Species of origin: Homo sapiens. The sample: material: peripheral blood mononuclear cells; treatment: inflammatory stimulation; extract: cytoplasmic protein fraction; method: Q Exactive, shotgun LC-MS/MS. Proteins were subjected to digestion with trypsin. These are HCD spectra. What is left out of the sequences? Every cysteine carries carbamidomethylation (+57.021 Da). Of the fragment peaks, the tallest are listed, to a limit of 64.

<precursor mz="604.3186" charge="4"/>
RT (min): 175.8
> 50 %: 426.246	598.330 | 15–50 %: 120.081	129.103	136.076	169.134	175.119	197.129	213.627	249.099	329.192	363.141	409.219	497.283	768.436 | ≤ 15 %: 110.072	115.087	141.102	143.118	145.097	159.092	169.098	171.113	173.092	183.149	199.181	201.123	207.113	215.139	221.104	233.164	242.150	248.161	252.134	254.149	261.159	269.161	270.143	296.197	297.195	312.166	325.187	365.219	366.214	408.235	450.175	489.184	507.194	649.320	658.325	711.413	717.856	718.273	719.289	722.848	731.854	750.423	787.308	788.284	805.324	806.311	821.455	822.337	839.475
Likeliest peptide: [Gln->pyro-Glu]-QHNSGPNSKPVVSFIAGLTAPPGR (confidence 0.99)
Mods: cyclisation to pyroglutamate on the N-terminus; Molecular formula: C107H168N32O32; Precursor mass error: -2.0 ppm; Bond coverage: 15 of 23; Organism: Homo sapiens
Matched peaks: 175.12 [y1], 329.19 [y3], 426.25 [y4], 213.63 [y4^2], 497.28 [y5], 598.33 [y6], 711.41 [y7], 768.44 [y8], 839.48 [y9], 249.10 [b2], 363.14 [b3], 450.18 [b4], 507.19 [b5], 805.32 [b8], 658.33 [b13^2], 731.85 [b14^2], 312.17 [y3-17], 408.24 [y4-18], 409.22 [y4-17], 750.42 [y8-18], 489.18 [b5-18], 787.31 [b8-18], 649.32 [b13-18^2], 722.85 [b14-18^2], 221.10 [a2], 141.10 [int AP-28], 143.12 [int GL-28], 145.10 [int TA-28], 169.10 [int AP], 169.13 [int PV-28], 171.11 [int GL], 173.09 [int TA], 197.13 [int PV], 215.14 [int LT], 233.16 [int FI-28], 242.15 [int IAG], 252.13 [int PPG], 261.16 [int FI], 270.14 [int TAP], 296.20 [int PVV], 110.07 [H immonium], 120.08 [F immonium]